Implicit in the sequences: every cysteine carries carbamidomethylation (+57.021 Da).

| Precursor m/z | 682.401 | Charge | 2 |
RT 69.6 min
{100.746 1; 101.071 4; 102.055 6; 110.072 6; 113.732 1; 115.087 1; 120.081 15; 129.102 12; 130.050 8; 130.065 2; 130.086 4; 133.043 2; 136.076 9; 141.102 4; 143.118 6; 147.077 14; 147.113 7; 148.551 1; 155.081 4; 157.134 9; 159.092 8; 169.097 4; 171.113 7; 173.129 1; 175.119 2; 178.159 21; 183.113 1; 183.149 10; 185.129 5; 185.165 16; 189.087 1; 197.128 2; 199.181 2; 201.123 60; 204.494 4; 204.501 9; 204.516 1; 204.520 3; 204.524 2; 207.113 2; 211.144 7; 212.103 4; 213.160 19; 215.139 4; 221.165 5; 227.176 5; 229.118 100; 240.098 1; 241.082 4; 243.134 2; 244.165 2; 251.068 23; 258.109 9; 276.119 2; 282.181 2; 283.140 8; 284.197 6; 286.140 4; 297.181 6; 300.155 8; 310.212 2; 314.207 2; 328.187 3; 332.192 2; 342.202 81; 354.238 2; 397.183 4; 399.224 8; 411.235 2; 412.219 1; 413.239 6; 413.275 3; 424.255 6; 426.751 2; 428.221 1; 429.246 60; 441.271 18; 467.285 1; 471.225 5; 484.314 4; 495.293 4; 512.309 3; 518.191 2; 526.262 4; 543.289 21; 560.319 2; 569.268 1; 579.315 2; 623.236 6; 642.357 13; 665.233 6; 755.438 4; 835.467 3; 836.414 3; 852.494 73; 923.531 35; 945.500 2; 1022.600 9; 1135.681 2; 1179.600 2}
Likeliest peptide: DILVAPIVNPGQK
Confidence in the match: 0.99
Chemical formula: C62H106N16O18 | Calculated mass: 1362.7871 Da | Share of listed intensity explained: 71% | Backbone bonds with an ion: 10 of 12 | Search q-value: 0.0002 | Observed mass: 1362.787 Da
What each peak is: imm(Q) at 101.071; y1-H2O at 129.102; y1-NH3 at 130.086; internal AP-CO at 141.102; internal VA-CO at 143.118; y1 at 147.113; internal PG at 155.081; internal AP at 169.097; internal VA at 171.113; internal PI-CO at 183.149; internal LV-CO at 185.165; internal IL-CO at 199.181; a2 at 201.123; internal PI at 211.144; internal NP at 212.103; internal LV at 213.160; internal IL at 227.176; b2 at 229.118; internal API at 282.181; internal PGQ at 283.140; internal LVA at 284.197; internal PIV at 310.212; a3 at 314.207; y3 at 332.192; b3 at 342.202; internal NPGQ at 397.183; y4-H2O at 411.235; y4-NH3 at 412.219; a4 at 413.275; internal PIVN at 424.255; y8++ at 426.751; y4 at 429.246; b4 at 441.271; a5 at 484.314; b5 at 512.309; y5-NH3 at 526.262; y5 at 543.289; y6 at 642.357; y7 at 755.438; y8-NH3 at 835.467; y8 at 852.494; y9 at 923.531; y10 at 1022.600; y11 at 1135.681

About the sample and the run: The digestion used trypsin. Measurements were performed with Q Exactive as the instrument.